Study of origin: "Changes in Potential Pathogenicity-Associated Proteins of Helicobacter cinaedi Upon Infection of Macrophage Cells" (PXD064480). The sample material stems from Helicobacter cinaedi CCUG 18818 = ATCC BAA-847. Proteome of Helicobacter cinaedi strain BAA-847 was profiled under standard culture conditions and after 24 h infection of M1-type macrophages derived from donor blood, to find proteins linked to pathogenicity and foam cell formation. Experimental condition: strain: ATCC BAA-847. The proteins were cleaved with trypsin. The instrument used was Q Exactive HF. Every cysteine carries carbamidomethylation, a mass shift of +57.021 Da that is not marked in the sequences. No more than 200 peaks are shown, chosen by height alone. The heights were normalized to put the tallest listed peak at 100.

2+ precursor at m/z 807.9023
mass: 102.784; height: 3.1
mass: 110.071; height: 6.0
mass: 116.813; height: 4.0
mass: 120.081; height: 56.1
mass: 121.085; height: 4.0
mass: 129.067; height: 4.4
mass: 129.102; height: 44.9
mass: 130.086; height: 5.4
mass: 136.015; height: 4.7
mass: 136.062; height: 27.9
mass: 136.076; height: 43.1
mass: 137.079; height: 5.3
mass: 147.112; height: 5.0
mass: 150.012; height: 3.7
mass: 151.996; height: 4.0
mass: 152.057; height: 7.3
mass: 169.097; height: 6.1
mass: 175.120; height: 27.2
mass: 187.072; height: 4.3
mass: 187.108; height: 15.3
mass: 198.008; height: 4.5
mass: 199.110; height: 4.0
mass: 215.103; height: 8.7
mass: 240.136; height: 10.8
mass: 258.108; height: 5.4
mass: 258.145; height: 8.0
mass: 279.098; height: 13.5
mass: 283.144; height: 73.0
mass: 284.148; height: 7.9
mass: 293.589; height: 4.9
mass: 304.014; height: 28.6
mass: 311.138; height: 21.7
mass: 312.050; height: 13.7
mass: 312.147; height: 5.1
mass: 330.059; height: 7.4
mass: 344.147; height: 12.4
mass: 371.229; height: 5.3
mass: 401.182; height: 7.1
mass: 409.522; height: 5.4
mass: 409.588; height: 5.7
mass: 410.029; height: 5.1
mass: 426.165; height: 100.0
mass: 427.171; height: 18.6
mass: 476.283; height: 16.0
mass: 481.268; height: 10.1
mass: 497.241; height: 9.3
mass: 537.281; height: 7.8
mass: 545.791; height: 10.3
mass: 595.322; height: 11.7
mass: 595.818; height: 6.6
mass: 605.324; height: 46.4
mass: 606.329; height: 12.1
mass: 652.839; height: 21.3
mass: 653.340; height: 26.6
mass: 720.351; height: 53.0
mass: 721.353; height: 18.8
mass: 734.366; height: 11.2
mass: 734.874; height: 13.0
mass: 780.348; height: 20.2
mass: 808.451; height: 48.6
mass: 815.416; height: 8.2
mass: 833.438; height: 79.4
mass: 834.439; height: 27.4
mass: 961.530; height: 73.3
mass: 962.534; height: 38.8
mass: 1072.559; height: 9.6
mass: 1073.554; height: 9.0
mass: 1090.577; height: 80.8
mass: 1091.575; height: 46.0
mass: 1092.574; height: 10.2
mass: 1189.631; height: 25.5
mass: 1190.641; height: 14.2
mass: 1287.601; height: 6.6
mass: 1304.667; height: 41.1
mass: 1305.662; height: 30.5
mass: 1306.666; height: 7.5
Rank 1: FYDVEKLDESTLR
How sure: 99%
Could also be: n/a
Mods: none; Elemental formula: C72H111N17O25; Monoisotopic mass: 1613.7937 Da; Share of listed intensity explained: 79%; Bond coverage: 10 of 12; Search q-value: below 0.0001; Organism: Helicobacter cinaedi; Neutral mass: 1613.790 Da; Order not shown by the fragments: S10-L12
Peak labels: [(120.081, "immonium F"), (121.085, "immonium F isotope"), (136.076, "immonium Y"), (137.079, "immonium Y isotope"), (175.120, "y1"), (187.108, "int. DV-28"), (215.103, "int. DV"), (240.136, "int. EK-18"), (258.145, "int. EK"), (279.098, "int. YD"), (283.144, "a2"), (284.148, "a2 isotope"), (311.138, "b2"), (344.147, "int. DVE"), (371.229, "int. EKL"), (426.165, "b3"), (427.171, "b3 isotope"), (476.283, "y4"), (481.268, "y8^2"), (537.281, "y9-17^2"), (545.791, "y9^2"), (595.322, "y10^2"), (605.324, "y5"), (606.329, "y5 isotope"), (652.839, "y11^2"), (653.340, "y11^2 isotope"), (720.351, "y6"), (721.353, "y6 isotope"), (734.366, "y12^2"), (734.874, "y12^2 isotope"), (815.416, "y7-18"), (833.438, "y7"), (834.439, "y7 isotope"), (961.530, "y8"), (962.534, "y8 isotope"), (1072.559, "y9-18"), (1073.554, "y9-18 isotope"), (1090.577, "y9"), (1091.575, "y9 isotope"), (1092.574, "y9 2nd isotope"), (1189.631, "y10"), (1190.641, "y10 isotope"), (1304.667, "y11"), (1305.662, "y11 isotope"), (1306.666, "y11 2nd isotope")]